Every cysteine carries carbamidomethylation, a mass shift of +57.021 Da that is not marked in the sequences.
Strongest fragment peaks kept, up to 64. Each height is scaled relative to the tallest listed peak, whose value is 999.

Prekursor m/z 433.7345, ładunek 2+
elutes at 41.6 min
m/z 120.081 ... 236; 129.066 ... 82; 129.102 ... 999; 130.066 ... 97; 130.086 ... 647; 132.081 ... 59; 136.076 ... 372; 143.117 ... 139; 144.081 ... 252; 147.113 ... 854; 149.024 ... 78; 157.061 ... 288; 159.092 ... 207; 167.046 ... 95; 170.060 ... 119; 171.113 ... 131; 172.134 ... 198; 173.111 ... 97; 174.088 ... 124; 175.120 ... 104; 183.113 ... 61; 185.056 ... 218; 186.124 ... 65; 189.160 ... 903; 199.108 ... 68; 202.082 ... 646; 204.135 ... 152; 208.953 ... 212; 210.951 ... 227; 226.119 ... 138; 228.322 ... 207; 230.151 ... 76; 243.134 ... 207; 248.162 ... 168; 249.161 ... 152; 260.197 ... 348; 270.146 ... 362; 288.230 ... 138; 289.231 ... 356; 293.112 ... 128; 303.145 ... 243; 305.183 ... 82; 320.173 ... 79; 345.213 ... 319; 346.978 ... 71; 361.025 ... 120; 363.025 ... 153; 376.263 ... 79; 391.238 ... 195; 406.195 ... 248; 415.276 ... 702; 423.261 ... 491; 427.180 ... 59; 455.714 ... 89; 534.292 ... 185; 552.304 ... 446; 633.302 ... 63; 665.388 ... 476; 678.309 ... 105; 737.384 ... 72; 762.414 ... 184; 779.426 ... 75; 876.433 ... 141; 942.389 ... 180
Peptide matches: {"SNIEYLK": "confident, 99%"}
Mods: none; Precursor mass error: -0.1 ppm; Backbone bonds with an ion: 6 of 6; Organism: Kingella kingae
Explained peaks: 129.102 -> y1-H2O | 147.113 -> y1 | 130.086 -> y1-NH3 | 202.082 -> b2 | 423.261 -> y3 | 665.388 -> y5 | 552.304 -> y4 | 136.076 -> Y immonium | 260.197 -> y2 | 406.195 -> internal IEY | 185.056 -> b2-NH3 | 534.292 -> y4-H2O | 174.088 -> a2 | 779.426 -> y6 | 427.180 -> b4-NH3

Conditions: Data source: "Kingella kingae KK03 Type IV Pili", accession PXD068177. Source species: Kingella kingae PYKK081. Conditions of this sample: strain: KK03; genotype: wild type; material: purified type IV pili; medium: chocolate agar. The protein sample was treated with trypsin for digestion. What were the spectra measured on? Orbitrap Exploris 480.